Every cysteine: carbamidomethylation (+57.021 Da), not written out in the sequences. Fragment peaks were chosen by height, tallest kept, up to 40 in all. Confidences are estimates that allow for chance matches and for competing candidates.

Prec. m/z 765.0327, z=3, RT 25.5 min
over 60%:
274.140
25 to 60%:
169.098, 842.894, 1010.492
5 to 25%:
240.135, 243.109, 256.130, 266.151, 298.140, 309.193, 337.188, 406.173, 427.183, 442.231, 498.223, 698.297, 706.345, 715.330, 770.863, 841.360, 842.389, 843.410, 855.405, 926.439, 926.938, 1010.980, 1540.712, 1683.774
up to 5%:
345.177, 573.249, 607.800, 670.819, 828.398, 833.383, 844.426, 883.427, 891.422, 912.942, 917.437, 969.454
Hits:
  KEEGEAAKPAEEAAEE[+14.0157]PAPAPAS, 40%
What each peak is:
169.10 → int PA
240.14 → b2-H2O
256.13 → y3-H2O
266.15 → int PAP
274.14 → y3
298.14 → int PAE
337.19 → int PAPA
345.18 → y4
427.18 → b4-NH3
442.23 → y5
498.22 → int PAEEA
573.25 → b5
670.82 → b13++
698.30 → b7-NH3
706.35 → b14++
715.33 → b7
770.86 → b15++
833.38 → b16-H2O++
842.39 → b16++
842.89 → b16++ M+1
843.41 → b8
917.44 → b18-H2O++
926.44 → b18++
926.94 → b18++ M+1
1010.49 → b20++
1540.71 → b15
1683.77 → b16

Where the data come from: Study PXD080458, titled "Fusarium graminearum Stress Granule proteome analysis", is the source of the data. The specimen is from Fusarium graminearum. Experimental condition: extract: stress granule-enriched fraction. Digested with trypsin. Data acquired on Q Exactive.